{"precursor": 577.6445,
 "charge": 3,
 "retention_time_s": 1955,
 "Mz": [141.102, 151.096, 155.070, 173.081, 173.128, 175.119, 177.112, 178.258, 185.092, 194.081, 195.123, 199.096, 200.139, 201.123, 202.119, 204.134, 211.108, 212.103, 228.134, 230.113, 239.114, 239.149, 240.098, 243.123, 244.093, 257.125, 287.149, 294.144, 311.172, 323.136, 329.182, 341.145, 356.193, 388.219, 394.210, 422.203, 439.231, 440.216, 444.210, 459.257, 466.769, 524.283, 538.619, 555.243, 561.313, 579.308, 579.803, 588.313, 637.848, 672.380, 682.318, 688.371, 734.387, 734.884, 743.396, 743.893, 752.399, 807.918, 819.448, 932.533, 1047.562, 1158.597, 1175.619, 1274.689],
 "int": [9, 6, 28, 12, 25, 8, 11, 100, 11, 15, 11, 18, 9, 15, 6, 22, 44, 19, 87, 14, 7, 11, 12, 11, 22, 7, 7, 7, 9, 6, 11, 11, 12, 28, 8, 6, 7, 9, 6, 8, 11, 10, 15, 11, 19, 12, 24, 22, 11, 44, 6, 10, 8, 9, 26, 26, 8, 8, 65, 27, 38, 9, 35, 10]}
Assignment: not identified
Measured neutral mass: 1729.912 Da

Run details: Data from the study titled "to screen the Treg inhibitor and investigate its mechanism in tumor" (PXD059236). The sample was sourced from Homo sapiens. 293T-RUNX1-Clu-Myc cells pretreated with MG132 (5 µM, 1 h), then Lac for 6 h; anti-RUNX1 or IgG immunoprecipitation, SDS-PAGE with silver staining, gel strips cut into 2 mm slices, in-gel digestion; Orbitrap Fusion Lumos LC-MS/MS. Experimental condition: strain: HEK293T expressing RUNX1-Clu-Myc; genotype: overexpression of RUNX1-Clu-Myc; treatment: MG132 then Lanatoside C; dose: MG132 5 µM; time: MG132 1 h, then Lanatoside C 6 h. Enzymatic digestion was performed using trypsin. MS2 spectra: HCD, acquired on Orbitrap Fusion Lumos.